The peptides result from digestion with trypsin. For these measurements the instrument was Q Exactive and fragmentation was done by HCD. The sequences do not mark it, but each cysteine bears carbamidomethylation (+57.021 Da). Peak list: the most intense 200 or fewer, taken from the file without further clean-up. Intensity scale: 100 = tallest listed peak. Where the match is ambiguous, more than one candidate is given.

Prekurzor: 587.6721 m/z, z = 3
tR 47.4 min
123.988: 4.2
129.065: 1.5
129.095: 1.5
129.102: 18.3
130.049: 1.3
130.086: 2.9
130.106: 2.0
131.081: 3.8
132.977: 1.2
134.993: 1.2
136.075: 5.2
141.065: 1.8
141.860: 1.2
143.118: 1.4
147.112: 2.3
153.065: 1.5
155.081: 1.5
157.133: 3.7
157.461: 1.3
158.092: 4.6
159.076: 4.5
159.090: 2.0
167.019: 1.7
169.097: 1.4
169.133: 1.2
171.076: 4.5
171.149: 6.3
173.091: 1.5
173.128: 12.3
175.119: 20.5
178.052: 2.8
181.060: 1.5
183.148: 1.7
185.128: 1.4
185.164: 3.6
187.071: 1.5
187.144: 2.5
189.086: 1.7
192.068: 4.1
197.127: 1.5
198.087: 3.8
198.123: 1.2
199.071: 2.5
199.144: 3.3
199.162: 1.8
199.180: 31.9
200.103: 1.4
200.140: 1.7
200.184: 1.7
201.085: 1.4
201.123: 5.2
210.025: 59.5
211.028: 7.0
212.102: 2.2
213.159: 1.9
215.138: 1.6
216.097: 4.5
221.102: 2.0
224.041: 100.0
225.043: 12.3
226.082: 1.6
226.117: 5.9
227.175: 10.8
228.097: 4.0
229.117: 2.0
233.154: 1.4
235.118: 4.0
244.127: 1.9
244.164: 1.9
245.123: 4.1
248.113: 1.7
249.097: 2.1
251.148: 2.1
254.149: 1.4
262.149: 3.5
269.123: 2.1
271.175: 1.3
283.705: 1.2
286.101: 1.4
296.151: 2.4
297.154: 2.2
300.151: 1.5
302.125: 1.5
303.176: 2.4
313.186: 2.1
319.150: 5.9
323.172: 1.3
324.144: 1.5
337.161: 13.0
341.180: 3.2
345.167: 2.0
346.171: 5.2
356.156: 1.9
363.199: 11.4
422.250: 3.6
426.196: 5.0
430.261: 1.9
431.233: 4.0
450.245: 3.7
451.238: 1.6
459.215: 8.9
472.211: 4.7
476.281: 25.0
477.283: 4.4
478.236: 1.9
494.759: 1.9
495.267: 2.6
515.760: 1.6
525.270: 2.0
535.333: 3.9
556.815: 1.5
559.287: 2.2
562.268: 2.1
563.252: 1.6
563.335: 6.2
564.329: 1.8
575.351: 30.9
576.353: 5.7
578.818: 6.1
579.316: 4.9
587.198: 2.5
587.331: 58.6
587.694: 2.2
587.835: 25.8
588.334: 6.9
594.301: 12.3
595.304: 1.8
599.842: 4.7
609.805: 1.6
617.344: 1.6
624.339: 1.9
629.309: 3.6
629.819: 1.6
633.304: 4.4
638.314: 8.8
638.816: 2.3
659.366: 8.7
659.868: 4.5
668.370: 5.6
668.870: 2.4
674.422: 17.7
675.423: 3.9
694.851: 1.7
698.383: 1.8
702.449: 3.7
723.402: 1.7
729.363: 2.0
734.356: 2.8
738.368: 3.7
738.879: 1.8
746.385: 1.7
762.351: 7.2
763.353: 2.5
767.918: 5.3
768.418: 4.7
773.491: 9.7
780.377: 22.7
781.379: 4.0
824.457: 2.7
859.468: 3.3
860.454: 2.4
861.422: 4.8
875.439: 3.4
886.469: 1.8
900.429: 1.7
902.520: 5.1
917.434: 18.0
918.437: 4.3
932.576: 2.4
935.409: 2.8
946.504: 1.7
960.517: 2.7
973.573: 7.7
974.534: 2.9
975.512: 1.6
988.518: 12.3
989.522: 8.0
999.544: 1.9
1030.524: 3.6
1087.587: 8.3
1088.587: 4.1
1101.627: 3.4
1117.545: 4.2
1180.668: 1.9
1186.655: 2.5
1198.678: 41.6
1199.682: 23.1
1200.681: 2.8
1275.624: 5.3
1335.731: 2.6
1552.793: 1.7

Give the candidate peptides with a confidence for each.
LLAQHPQAEVVVITSR
Estimated probability: 99%

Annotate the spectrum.
ion	m/z
y11	1198.678
a2	199.180
y5	575.351
y4	476.281
y11 iso1	1199.682
y1	175.119
y6	674.422
internal-AQH	337.161
b9	988.518
y3	363.199
b2	227.175
y7	773.491
y12-H2O++	659.366
b10	1087.587
b9 iso1	989.522
y9	973.573
b5	563.335
y5 iso1	576.353
y12++	668.370
y14++	767.918
y3-NH3	346.171
y8	902.520
internal-PQAE	426.196
y14++ iso1	768.418
y11++	599.842
y1-NH3	158.092
y12-H2O++ iso1	659.868
y4 iso1	477.283
y2-NH3	245.123
b10 iso1	1088.587
y6 iso1	675.423
a5	535.333
internal-LAQH	450.245
y2	262.149
y10	1101.627
b8	859.468
y11 iso2	1200.681
y15++	824.457
y12	1335.731
b11	1186.655
y12++ iso1	668.870
internal-PQA	297.154
internal-LAQ	313.186
y11-H2O	1180.668
b9++	494.759
a2 iso1	200.184
y13-H2O++	723.402

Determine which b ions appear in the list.
b2, b5, b8, b9, b10 and b11.

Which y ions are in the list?
y1, y2, y3, y4, y5, y6, y7, y8, y9, y10, y11, y12, y14 and y15.

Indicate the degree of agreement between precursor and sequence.
Against the calculated m/z of 587.6721, the error is 0.0 ppm.